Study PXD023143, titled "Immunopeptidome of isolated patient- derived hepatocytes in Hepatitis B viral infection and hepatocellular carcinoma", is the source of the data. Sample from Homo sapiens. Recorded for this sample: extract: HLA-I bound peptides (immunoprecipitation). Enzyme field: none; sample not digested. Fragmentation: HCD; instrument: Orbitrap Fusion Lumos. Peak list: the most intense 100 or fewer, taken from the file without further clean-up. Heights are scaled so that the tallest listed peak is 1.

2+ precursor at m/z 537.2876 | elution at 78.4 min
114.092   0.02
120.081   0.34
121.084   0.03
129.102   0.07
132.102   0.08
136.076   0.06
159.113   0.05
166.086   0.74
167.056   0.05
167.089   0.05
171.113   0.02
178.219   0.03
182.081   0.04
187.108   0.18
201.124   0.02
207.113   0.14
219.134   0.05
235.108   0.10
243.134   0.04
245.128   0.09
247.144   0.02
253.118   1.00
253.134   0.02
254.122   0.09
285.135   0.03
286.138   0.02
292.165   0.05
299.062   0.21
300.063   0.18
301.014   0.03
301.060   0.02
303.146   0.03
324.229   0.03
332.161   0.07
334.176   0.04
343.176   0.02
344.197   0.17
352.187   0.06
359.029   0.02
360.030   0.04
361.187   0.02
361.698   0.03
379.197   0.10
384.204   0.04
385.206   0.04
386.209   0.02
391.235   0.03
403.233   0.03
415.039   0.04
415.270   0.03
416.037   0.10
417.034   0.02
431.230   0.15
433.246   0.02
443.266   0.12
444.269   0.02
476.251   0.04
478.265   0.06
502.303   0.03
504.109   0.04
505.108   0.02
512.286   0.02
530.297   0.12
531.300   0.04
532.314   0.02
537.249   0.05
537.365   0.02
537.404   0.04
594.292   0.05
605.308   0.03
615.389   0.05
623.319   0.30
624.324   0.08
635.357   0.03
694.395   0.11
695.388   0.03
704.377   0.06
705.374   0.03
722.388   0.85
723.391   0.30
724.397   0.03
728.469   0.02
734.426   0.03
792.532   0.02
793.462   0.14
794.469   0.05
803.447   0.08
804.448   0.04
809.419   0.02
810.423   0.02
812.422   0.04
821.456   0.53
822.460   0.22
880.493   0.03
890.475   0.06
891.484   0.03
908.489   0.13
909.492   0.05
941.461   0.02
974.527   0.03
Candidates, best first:
  KYSPFVVSF, probability 99%
Mass error: +1.2 ppm; Bond coverage: 7 of 8; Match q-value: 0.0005; Species: Homo sapiens; Observed mass: 1072.561 Da; Residues whose order the peaks leave open: K1-Y2
What each peak is: 253.118: y2 | 722.388: b6 | 166.086: y1 | 821.456: b7 | 120.081: F immonium | 623.319: b5 | 723.391: b6 13C | 822.460: b7 13C | 187.108: internal-VS | 344.197: internal-PFV | 431.230: internal-SPFV | 793.462: a7 | 908.489: b8 | 443.266: internal-PFVV | 530.297: internal-PFVVS | 694.395: a6 | 235.108: y2-H2O | 379.197: b3 | 245.128: internal-PF | 254.122: y2 13C | 624.324: b5 13C | 803.447: b7-H2O | 332.161: internal-SPF | 704.377: b6-H2O | 890.475: b8-H2O | 136.076: Y immonium | 352.187: y3 | 167.089: y1 13C | 909.492: b8 13C | 794.469: a7 13C | 159.113: internal-VS-CO | 292.165: b2 | 334.176: y3-H2O | 476.251: b4 | 804.448: b7-H2O 13C | 531.300: internal-PFVVS 13C | 880.493: a8 | 705.374: b6-H2O 13C | 605.308: b5-H2O | 121.084: F immonium 13C | 361.698: b6 2+ | 891.484: b8-H2O 13C | 724.397: b6 13C2 | 247.144: internal-FV | 361.187: b3-H2O | 433.246: y4-H2O | 444.269: internal-PFVV 13C